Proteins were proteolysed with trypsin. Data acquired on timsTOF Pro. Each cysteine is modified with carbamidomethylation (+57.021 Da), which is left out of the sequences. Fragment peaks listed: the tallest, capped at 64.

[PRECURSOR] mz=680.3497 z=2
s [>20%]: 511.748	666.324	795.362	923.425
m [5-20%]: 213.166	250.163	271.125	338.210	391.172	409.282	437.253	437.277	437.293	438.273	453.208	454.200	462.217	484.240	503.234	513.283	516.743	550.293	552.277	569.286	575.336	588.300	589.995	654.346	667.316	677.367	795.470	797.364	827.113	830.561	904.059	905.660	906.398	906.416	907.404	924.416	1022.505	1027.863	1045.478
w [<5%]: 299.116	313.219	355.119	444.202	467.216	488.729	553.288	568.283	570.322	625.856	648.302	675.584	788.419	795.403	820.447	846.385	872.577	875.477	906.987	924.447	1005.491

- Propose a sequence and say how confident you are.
  1. [Gln->pyro-Glu]-QILVQENDYVR | 0.99

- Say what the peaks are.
  923.425 y7; 795.362 y6; 666.324 y5; 511.748 y8^2; 409.282 a4; 462.217 y7^2; 338.210 b3; 552.277 y4; 437.253 y3; 453.208 y7-18^2; 503.234 y8-17^2; 907.404 y7-17 M+1; 437.277 b4; 906.398 y7-17; 1022.505 y8; 906.416 b8-17; 648.302 y5-18; 568.283 y9^2

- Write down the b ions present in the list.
  b3 and b4.

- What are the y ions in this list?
  y3, y4, y5, y6, y7, y8 and y9.

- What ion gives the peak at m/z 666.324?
  m/z 666.324 represents y5, namely the last 5 residues (NDYVR), charge 1+.

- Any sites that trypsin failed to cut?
  None.